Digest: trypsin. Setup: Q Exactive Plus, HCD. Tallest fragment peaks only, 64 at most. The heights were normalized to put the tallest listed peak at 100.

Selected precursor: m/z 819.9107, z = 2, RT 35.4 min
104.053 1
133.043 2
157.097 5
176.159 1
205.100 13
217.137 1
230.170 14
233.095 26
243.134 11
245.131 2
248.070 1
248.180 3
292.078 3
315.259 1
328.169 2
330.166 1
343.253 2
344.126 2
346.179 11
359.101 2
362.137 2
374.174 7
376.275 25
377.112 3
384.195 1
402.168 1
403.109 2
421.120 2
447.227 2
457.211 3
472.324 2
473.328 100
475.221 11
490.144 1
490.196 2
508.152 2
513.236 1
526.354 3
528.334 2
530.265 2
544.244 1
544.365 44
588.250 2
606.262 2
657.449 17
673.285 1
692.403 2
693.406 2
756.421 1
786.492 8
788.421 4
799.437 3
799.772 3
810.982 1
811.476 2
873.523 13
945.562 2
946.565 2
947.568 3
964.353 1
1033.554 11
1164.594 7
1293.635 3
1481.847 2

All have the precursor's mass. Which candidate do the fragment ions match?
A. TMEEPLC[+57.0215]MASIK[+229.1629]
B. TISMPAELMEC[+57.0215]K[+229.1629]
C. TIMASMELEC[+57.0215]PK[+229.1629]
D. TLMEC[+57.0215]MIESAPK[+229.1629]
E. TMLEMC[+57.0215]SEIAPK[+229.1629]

TMLEMC[+57.0215]SEIAPK[+229.1629], choice E. Matching the b and y ions to the spectrum gives 3 for A, 2 for B, 4 for C, 8 for D and 13 for E.

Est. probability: 0.99
Interpreted peaks:
ion	m/z
imm. M	104.05
imm. C(cam)	133.04
a2	205.10
int. ML-CO	217.14
cleaved tag	230.17
b2	233.10
int. LE	243.13
int. ML	245.13
int. C[+57.0215]S	248.07
int. MC[+57.0215]	292.08
b3-H2O	328.17
int. SEI	330.17
b3	346.18
int. C[+57.0215]SE-H2O	359.10
int. MLE	374.17
y1	376.28
int. C[+57.0215]SE	377.11
int. EMC[+57.0215]-H2O	403.11
int. EMC[+57.0215]	421.12
a4	447.23
b4-H2O	457.21
y2	473.33
b4	475.22
int. C[+57.0215]SEI	490.20
int. EMC[+57.0215]S	508.15
y3-H2O	526.35
y3	544.37
b5-H2O	588.25
b5	606.26
y4	657.45
y5	786.49
y6	873.52
b8-H2O	964.35
y7	1033.55
y8	1164.59
y9	1293.64